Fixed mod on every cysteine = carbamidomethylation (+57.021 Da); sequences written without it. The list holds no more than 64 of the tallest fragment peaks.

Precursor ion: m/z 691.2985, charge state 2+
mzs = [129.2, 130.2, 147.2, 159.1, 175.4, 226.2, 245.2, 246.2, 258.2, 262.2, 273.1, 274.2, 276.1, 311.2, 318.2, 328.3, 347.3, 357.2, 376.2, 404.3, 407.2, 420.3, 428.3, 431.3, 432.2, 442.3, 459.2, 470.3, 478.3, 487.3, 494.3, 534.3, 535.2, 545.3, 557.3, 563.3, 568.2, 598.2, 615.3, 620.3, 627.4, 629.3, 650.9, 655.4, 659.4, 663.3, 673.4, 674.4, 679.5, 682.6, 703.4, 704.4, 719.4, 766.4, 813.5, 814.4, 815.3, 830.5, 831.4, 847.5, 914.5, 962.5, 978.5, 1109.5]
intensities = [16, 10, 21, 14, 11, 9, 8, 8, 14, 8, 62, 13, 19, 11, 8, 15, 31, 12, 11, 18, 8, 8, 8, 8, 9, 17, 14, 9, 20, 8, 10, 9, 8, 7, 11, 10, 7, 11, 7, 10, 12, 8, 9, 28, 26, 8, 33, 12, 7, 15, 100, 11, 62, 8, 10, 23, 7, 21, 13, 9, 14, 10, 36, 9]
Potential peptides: {"TGNMM(ox)QPQMAEK": "55%", "TGNMMQPQM(ox)AEK": "35%"}
Matched peaks (best match): 129.2 = y1-H2O, 147.2 = y1, 159.1 = b2, 245.2 = a3, 273.1 = b3, 276.1 = y2, 347.3 = y3, 376.2 = a4, 404.3 = b4, 478.3 = y4, 682.6 = prec-H2O²⁺, 703.4 = y6, 704.4 = y6 iso1, 813.5 = y7-H2O, 814.4 = y7-NH3, 815.3 = y7-NH3 iso1, 831.4 = y7, 978.5 = y8, 1109.5 = y9

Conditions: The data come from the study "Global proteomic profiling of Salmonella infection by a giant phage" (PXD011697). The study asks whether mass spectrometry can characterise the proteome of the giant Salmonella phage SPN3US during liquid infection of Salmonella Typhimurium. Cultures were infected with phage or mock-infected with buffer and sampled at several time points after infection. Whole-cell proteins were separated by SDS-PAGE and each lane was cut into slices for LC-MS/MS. Sample conditions: organism: Salmonella enterica serovar Typhimurium; material: cells; medium: M9CA medium with glucose. The peptides come from proteins digested with trypsin. The experiment used Orbitrap Fusion Lumos as its mass spectrometer. Fragment m/z values are accurate only to about 0.5.